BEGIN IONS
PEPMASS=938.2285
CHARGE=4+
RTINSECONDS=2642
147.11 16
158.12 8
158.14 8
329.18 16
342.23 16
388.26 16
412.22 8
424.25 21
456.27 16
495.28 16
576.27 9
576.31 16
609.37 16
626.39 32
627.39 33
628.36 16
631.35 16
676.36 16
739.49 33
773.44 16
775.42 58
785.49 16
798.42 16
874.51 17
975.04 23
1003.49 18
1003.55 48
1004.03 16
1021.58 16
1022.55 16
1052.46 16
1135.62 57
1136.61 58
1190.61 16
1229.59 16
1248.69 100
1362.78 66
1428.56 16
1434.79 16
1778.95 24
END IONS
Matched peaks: y1 +K 147.11 | y7 785.49 | y14 1434.79 | y17 +IAC(+57.02) 1778.95 | y18^3+ +I 631.35 | y19^2+ +G 975.04 | y20^2+ +G 1003.55 | y23^2+ +C(+57.02)TL 1190.61 | b4 329.18 | b7 +LFS 676.36 | y4-H2O 456.27 | b5-H2O 424.25
Potential peptides: {"GGITLFSPEYYAAC(+57.02)TLGGIIAC(+57.02)GPTHSAVTPLDLVK": 0.90}
Formula: C169H265N41O51S2; Monoisotopic mass: 3748.8845 Da; Matched intensity: 25%; Bond coverage: 10 of 35; Stretches of unproven order: G1-T4, L5-S7, P8-A13, C14-L16, I20-C22, G23-V29, T30-V35

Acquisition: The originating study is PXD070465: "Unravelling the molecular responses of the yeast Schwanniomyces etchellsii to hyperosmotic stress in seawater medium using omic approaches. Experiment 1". Conditions of this sample: organism: Schwanniomyces etchellsii; strain: CECT 11406; material: yeast cells. Peptides were generated by digestion with trypsin. Instrument for these spectra: TripleTOF 6600+.